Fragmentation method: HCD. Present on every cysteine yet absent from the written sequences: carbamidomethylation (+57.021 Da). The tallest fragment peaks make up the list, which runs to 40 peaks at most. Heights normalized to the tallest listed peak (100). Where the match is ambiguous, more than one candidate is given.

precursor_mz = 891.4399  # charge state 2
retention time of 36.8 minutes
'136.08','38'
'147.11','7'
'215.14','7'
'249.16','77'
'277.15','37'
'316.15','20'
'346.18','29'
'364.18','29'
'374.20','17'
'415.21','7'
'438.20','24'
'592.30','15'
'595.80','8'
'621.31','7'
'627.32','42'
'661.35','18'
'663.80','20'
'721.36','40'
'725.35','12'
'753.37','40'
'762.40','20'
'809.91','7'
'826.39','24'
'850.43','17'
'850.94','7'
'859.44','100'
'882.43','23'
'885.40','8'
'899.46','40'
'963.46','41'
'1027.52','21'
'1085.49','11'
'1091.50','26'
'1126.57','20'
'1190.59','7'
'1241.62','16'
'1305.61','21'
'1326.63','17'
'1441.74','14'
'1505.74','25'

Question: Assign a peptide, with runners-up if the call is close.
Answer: YISLDVQHTSSISGM[Oxidation]K
Certainty: 0.99

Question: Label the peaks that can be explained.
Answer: 136.08 -> imm. Y, 147.11 -> y1, 249.16 -> a2, 277.15 -> b2, 316.15 -> int(SLD), 346.18 -> b3-H2O, 364.18 -> b3, 374.20 -> y4-CH4SO, 438.20 -> y4, 592.30 -> b5, 595.80 -> y11 2+, 661.35 -> y7-CH4SO, 721.36 -> y14-CH4SO 2+, 725.35 -> y7, 753.37 -> y14 2+, 762.40 -> y8-CH4SO, 809.91 -> y15 2+, 826.39 -> y8, 859.44 -> precursor-CH4SO 2+, 882.43 -> precursor-H2O 2+, 899.46 -> y9-CH4SO, 963.46 -> y9, 1027.52 -> y10-CH4SO, 1091.50 -> y10, 1190.59 -> y11, 1241.62 -> y12-CH4SO, 1305.61 -> y12, 1441.74 -> y14-CH4SO, 1505.74 -> y14

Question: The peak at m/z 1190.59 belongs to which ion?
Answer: The m/z 1190.59 peak is y11, meaning the last 11 residues (VQHTSSISGMK), charge 1+.

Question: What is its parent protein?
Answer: Intron Large complex component GCFC2 (GCFC2, P16383), residues 156 to 171.

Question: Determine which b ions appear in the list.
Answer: b2, b3 and b5.

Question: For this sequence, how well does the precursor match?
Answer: Error -0.7 ppm vs. calculated m/z 891.4406.